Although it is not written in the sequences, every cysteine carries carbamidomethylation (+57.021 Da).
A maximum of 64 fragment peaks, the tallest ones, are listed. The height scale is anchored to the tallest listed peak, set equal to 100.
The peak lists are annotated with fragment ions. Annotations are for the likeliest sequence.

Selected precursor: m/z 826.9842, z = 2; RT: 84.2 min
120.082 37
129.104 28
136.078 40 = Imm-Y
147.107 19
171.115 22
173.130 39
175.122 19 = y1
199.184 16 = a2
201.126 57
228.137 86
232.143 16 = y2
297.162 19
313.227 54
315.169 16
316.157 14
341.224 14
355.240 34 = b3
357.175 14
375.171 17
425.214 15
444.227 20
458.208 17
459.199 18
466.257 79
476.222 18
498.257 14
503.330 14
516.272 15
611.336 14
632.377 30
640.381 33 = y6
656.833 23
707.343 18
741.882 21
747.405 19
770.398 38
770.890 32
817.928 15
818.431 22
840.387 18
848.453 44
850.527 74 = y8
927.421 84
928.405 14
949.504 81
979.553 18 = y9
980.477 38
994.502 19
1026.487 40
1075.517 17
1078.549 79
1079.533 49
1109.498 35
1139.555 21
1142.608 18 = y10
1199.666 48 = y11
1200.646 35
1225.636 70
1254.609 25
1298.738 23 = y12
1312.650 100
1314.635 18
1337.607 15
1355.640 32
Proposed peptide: LIQVGYEPLPPTIGR (prob. 99%)
Formula: C77H125N19O21 | Calculated mass: 1651.9297 Da | Mass error: +14.6 ppm | Explained intensity: 17% | Bonds covered: 8 of 14 | Protein match: Mitochondrial carrier homolog 2 (MTCH2, Q9Y6C9) | Protein positions: 27-41 | Taxon: Homo sapiens | Measured neutral mass: 1651.954 Da | Cleavage: one end was not made by the enzyme | Order not fixed by the main ion series: L1-Q3, P8-L9, P10-I13

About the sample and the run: The sample material stems from Homo sapiens. Sample conditions: strain: HK-2; material: cells. Digest: trypsin. Spectra were recorded on Q Exactive using HCD fragmentation.